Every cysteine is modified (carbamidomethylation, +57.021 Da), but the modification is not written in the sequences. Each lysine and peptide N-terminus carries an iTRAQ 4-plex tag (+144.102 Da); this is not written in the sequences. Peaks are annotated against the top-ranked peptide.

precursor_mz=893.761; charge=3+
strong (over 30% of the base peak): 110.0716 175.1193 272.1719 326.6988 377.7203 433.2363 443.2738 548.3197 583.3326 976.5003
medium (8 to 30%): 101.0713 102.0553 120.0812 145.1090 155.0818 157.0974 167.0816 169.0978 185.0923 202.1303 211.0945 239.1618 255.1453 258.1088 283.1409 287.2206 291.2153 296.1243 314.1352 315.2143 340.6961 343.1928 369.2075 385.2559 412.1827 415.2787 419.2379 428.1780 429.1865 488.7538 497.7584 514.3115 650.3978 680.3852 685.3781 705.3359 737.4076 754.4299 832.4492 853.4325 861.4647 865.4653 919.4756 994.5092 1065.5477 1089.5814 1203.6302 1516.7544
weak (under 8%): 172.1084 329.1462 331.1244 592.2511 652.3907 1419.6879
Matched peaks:
* 175.1193 = y1
* 272.1719 = y2
* 385.2559 = y3
* 548.3197 = y4
* 685.3781 = y5
* 343.1928 = y5^2
* 832.4492 = y6
* 919.4756 = y7
* 976.5003 = y8
* 488.7538 = y8^2
* 1089.5814 = y9
* 1203.6302 = y10
* 1516.7544 = y13
* 202.1303 = b1
* 315.2143 = b2
* 443.2738 = b3
* 514.3115 = b4
* 255.1453 = y2-NH3
* 583.3326 = b5-H3PO4
* 680.3852 = b6-H3PO4
* 737.4076 = b7-H3PO4
* 865.4653 = b8-H3PO4
* 994.5092 = b9-H3PO4
* 1065.5477 = b10-H3PO4
* 287.2206 = a2
* 415.2787 = a3
* 155.0818 = internal PG
* 157.0974 = internal PS-CO
* 167.0816 = internal PS-H2O
* 169.0978 = internal AP
* 185.0923 = internal PS
* 258.1088 = internal QE
* 283.1409 = internal PGQ
* 296.1243 = internal PSE-H2O
* 314.1352 = internal PSE
* 329.1462 = internal QEA
* 331.1244 = internal SEN
* 412.1827 = internal PGQE
* 428.1780 = internal PSEN
* 429.1865 = internal GSFH
* 101.0713 = immonium Q
* 102.0553 = immonium E
* 110.0716 = immonium H
* 120.0812 = immonium F
* 145.1090 = tag ion
Putative peptide: GLQAS(+79.97)PGQEAPSENLGSFHYLPR - almost certain
Mods: phosphorylation on S5; Calculated mass: 2678.2612 Da; Share of listed intensity explained: 75%; Bonds covered: 15 of 22; Source protein: DNA excision repair protein ERCC-6-like (Ercc6l, Q8BHK9); Protein's organism: Mus musculus; Measured neutral mass: 2678.261 Da

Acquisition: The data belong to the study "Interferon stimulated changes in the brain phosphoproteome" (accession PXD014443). The sample was sourced from Mus musculus. The sample: material: primary astrocytes; extract: singly phosphorylated peptides; fraction: 2. The proteins were cleaved with trypsin. These spectra were measured on Q Exactive.